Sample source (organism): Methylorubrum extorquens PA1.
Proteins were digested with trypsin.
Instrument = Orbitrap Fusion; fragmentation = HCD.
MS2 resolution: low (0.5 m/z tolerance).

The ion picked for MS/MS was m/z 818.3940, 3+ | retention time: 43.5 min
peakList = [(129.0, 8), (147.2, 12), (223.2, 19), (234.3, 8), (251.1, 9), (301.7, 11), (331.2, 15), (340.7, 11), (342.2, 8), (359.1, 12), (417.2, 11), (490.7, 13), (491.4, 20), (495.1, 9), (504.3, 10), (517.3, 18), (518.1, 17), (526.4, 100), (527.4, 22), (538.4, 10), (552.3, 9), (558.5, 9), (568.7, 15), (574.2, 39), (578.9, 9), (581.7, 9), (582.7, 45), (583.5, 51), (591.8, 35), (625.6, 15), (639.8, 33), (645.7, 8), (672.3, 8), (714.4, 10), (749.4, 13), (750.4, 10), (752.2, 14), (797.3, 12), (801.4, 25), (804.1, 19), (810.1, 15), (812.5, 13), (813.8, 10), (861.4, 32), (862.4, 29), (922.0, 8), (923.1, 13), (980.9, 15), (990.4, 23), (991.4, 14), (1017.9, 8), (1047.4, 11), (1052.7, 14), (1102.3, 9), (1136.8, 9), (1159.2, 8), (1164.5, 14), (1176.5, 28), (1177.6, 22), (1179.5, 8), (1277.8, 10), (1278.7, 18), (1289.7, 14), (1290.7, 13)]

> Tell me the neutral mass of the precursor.
Applying (m/z − 1.00728) × 3 yields 2452.160 Da.

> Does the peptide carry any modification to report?
None.

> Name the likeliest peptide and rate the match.
HLATRGDQTAIIWEGDDPNESK
Assignment confidence: very strong

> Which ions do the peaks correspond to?
526.4: b10++
582.7: b11++
574.2: y5
639.8: b12++
861.4: y8
1176.5: y10
990.4: y9
1177.6: y10 M+1
223.2: a2
804.1: y7
1289.7: y11
1164.5: b11
991.4: y9 M+1
812.5: precursor-H2O+++
1290.7: y11 M+1
490.7: b9++
797.3: b14++
147.2: y1
1277.8: b12
251.1: b2
234.3: y2
645.7: y11++
672.3: y6-NH3
129.0: y1-H2O